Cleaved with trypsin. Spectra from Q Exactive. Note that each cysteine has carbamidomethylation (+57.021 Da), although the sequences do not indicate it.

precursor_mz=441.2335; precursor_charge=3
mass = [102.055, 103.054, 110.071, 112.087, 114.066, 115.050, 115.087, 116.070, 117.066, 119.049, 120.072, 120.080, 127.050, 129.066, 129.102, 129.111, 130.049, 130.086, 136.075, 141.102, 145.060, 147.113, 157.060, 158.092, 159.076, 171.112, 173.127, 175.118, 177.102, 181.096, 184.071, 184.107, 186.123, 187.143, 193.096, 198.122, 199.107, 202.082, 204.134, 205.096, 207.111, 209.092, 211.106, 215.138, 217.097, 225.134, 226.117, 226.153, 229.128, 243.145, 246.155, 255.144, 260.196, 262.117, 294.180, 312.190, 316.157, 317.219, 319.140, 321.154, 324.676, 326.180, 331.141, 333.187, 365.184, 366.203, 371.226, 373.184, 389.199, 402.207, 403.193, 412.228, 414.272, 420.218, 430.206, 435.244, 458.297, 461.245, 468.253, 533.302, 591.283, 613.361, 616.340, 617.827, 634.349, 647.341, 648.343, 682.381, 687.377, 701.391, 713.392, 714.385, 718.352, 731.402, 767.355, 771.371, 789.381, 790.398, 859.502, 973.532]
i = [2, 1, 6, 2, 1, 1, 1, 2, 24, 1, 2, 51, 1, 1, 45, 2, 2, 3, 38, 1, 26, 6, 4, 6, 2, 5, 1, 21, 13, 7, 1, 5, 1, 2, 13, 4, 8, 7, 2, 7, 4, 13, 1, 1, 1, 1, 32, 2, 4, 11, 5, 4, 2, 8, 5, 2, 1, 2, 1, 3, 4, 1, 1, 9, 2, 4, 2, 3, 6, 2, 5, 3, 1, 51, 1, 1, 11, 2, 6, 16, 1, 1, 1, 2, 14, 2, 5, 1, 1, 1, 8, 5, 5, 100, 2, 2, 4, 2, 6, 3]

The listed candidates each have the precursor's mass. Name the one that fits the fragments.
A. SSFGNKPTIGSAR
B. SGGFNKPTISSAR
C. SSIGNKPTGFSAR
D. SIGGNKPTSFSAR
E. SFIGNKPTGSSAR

B (SGGFNKPTISSAR). Matching the b and y ions to the spectrum gives 6 for A, 15 for B, 4 for C, 4 for D and 6 for E.

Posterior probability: 0.99
What each peak is: [(731.40, "y7"), (120.08, "imm F"), (420.22, "y4"), (145.06, "b2"), (117.07, "a2"), (175.12, "y1"), (533.30, "y5"), (634.35, "y6"), (177.10, "internal-GF-CO"), (243.15, "internal-NK"), (333.19, "y3"), (713.39, "y7-H2O"), (199.11, "internal-PT"), (262.12, "internal-FN"), (181.10, "internal-PT-H2O"), (202.08, "b3"), (205.10, "internal-GF"), (158.09, "y1-NH3"), (859.50, "y8"), (389.20, "internal-TISS"), (403.19, "y4-NH3"), (246.16, "y2"), (171.11, "internal-PT-CO"), (294.18, "internal-PTI-H2O"), (366.20, "y7++"), (789.38, "b8"), (229.13, "y2-NH3"), (973.53, "y9"), (129.11, "imm R"), (771.37, "b8-H2O"), (112.09, "imm R-NH3"), (312.19, "internal-PTI"), (617.83, "y12++"), (402.21, "y4-H2O"), (159.08, "internal-SA"), (187.14, "internal-TI-CO"), (226.15, "internal-KP"), (331.14, "b4-H2O"), (319.14, "internal-GFN"), (316.16, "y3-NH3"), (616.34, "y6-H2O"), (591.28, "b6"), (184.07, "b3-H2O"), (215.14, "internal-TI"), (127.05, "b2-H2O"), (115.05, "internal-GG")]